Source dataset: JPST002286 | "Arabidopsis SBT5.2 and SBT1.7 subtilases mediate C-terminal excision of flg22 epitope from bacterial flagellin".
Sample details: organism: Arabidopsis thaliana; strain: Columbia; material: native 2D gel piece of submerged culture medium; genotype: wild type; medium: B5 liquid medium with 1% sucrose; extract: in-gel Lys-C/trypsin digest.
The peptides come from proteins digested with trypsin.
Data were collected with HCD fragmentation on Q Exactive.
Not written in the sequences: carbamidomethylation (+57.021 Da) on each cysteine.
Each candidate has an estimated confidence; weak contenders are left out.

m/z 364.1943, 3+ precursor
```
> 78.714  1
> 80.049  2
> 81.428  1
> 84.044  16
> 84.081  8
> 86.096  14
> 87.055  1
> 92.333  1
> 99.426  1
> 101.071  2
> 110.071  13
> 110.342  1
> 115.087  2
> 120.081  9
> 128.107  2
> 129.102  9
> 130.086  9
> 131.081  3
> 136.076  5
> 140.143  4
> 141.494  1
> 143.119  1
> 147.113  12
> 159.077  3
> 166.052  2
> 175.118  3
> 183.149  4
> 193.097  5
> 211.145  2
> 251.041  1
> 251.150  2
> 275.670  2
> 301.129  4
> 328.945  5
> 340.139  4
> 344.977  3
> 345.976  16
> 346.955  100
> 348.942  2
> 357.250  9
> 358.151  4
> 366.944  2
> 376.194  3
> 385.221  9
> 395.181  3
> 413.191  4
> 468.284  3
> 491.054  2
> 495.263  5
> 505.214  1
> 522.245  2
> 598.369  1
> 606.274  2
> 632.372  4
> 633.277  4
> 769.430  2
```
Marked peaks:
84.044: immonium Q-17
84.081: immonium K-17
86.096: immonium L/I
101.071: immonium Q
110.071: immonium H
120.081: immonium F
129.102: y1-18
130.086: y1-17
131.081: a2
136.076: immonium Y
147.113: y1
159.077: b2
357.250: y3
358.151: GYH internal
385.221: y6^2
413.191: HFQ internal
468.284: y4-17
495.263: y8^2
632.372: y5
769.430: y6
Shortlist: {"TGYHFQPLK": "almost certain, 99%"}
Theoretical neutral mass: 1089.5607 Da
Precursor mass error: +0.3 ppm
Matched intensity: 42%
Cleavages seen: 6 of 8
Order not fixed by the main ion series: F5-Q6, P7-L8